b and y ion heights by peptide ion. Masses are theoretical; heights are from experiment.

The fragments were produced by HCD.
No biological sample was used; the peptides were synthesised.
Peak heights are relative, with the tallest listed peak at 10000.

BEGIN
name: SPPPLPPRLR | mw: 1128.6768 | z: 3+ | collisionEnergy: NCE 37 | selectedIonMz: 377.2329
175.119, 3000 (y1)
185.092, 2100 (b2)
271.182, 600 (y4(2+))
282.145, 300 (b3)
288.203, 600 (y2)
319.708, 10000 (y5(2+))
376.250, 1300 (y6(2+))
424.777, 5698 (y7(2+))
444.304, 100 (y3)
473.303, 2500 (y8(2+))
541.357, 1500 (y4)
638.410, 6099 (y5)
751.494, 900 (y6)
848.547, 2000 (y7)
END

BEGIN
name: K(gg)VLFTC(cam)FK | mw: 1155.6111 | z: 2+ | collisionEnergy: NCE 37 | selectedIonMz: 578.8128
147.113, 1300 (y1)
294.181, 2800 (y2)
342.214, 900 (b2)
454.212, 4299 (y3)
455.298, 1000 (b3)
555.260, 5200 (y4)
602.366, 300 (b4)
702.328, 4500 (y5)
815.412, 10000 (y6)
863.444, 200 (b6)
914.480, 2600 (y7)
END

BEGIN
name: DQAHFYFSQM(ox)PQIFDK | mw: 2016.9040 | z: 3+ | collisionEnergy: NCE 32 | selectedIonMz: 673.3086
147.113, 1300 (y1)
244.093, 1000 (b2)
262.140, 1700 (y2)
374.205, 1600 (y6(2+))
381.664, 200 (b6(2+))
409.208, 2400 (y3)
447.723, 400 (y7(2+))
452.189, 1801 (b4)
455.198, 600 (b7(2+))
498.714, 900 (b8(2+))
522.292, 1899 (y4)
599.257, 2600 (b5)
636.261, 400 (b10(2+))
650.351, 500 (y5)
747.404, 10000 (y6)
762.321, 3201 (b6)
894.439, 1700 (y7)
909.389, 2500 (b7)
996.421, 1100 (b8)
1109.530, 300 (y9)
1124.480, 1000 (b9)
1271.515, 300 (b10)
END

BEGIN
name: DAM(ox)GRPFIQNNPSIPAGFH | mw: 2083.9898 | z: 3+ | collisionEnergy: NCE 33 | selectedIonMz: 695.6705
156.077, 6499 (y1)
187.071, 700 (b2)
264.632, 800 (y5(2+))
303.145, 800 (y2)
334.107, 400 (b3)
360.167, 1300 (y3)
396.179, 200 (b7(2+))
413.216, 1100 (y8(2+))
431.204, 700 (y4)
452.721, 400 (b8(2+))
470.238, 100 (y9(2+))
516.750, 500 (b9(2+))
528.257, 10000 (y5)
547.229, 1200 (b5)
573.772, 500 (b10(2+))
630.793, 300 (b11(2+))
641.341, 1100 (y6)
679.320, 100 (b12(2+))
728.373, 700 (y7)
791.350, 1100 (b7)
825.425, 2400 (y8)
876.452, 700 (y16(2+))
904.435, 1300 (b8)
939.468, 100 (y9)
1032.493, 700 (b9)
1053.511, 100 (y10)
1146.536, 400 (b10)
1260.579, 300 (b11)
END

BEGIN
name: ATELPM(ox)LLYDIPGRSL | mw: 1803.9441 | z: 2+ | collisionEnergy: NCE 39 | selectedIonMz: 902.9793
132.102, 100 (y1)
173.092, 2200 (b2)
219.134, 300 (y2)
302.135, 2300 (b3)
375.235, 300 (y3)
415.219, 400 (b4)
432.257, 600 (y4)
529.309, 10000 (y5)
642.393, 9302 (y6)
659.307, 100 (b6)
695.874, 100 (y12(2+))
757.420, 1700 (y7)
920.484, 3000 (y8)
1033.568, 2100 (y9)
1146.652, 1500 (y10)
1390.740, 500 (y12)
END

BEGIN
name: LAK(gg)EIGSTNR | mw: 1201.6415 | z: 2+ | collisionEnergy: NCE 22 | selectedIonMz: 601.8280
175.119, 500 (y1)
185.128, 600 (b2)
289.162, 400 (y2)
390.210, 700 (y3)
427.266, 4199 (b3)
477.242, 1100 (y4)
509.767, 10000 (y8(2+))
534.263, 5498 (y5)
545.286, 3101 (y9(2+))
556.309, 2600 (b4)
647.347, 3799 (y6)
669.393, 3501 (b5)
726.414, 800 (b6)
776.390, 5498 (y7)
813.446, 400 (b7)
914.494, 300 (b8)
1018.528, 1100 (y8)
1028.537, 300 (b9)
END

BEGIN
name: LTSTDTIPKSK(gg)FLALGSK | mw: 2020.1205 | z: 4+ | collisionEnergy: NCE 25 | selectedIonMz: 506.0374
147.113, 100 (y1)
215.139, 800 (b2)
291.166, 300 (y3)
404.250, 400 (y4)
430.591, 700 (y11(3+))
475.287, 800 (y5)
518.246, 300 (b5)
573.993, 100 (y15(3+))
588.372, 500 (y6)
596.856, 100 (y10(2+))
603.004, 400 (y16(3+))
619.293, 1100 (b6)
636.686, 400 (y17(3+))
645.382, 10000 (y11(2+))
701.924, 500 (y12(2+))
735.440, 200 (y7)
752.448, 700 (y13(2+))
809.962, 1500 (y14(2+))
860.486, 700 (y15(2+))
1064.610, 200 (y9)
END

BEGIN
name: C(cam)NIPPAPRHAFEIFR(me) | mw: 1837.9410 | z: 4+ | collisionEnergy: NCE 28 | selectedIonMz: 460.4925
189.135, 800 (y1)
275.081, 2700 (b2)
336.203, 1400 (y2)
348.512, 200 (b9(3+))
388.165, 1400 (b3)
396.221, 200 (y9(3+))
449.287, 1600 (y3)
452.251, 2100 (y11(3+))
484.602, 7798 (y12(3+))
485.218, 500 (b4)
522.264, 200 (b9(2+))
557.782, 200 (b10(2+))
560.311, 500 (y14(3+))
578.330, 2000 (y4)
593.828, 4500 (y9(2+))
629.346, 1300 (y10(2+))
677.873, 10000 (y11(2+))
725.398, 300 (y5)
726.399, 2700 (y12(2+))
906.461, 200 (b8)
END

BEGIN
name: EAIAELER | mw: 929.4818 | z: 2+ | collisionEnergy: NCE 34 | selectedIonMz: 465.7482
175.119, 1801 (y1)
201.087, 2700 (b2)
304.162, 800 (y2)
314.171, 600 (b3)
417.246, 3201 (y3)
546.288, 4099 (y4)
617.325, 10000 (y5)
730.409, 2600 (y6)
801.446, 500 (y7)
END

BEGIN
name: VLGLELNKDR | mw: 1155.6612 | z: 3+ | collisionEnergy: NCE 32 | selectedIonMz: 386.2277
175.119, 7300 (y1)
213.160, 1400 (b2)
290.146, 1300 (y2)
323.188, 1600 (y5(2+))
387.709, 2500 (y6(2+))
418.241, 2300 (y3)
444.251, 1600 (y7(2+))
472.762, 6499 (y8(2+))
529.304, 1899 (y9(2+))
532.284, 7402 (y4)
645.368, 9600 (y5)
774.410, 10000 (y6)
887.495, 500 (y7)
944.516, 2100 (y8)
END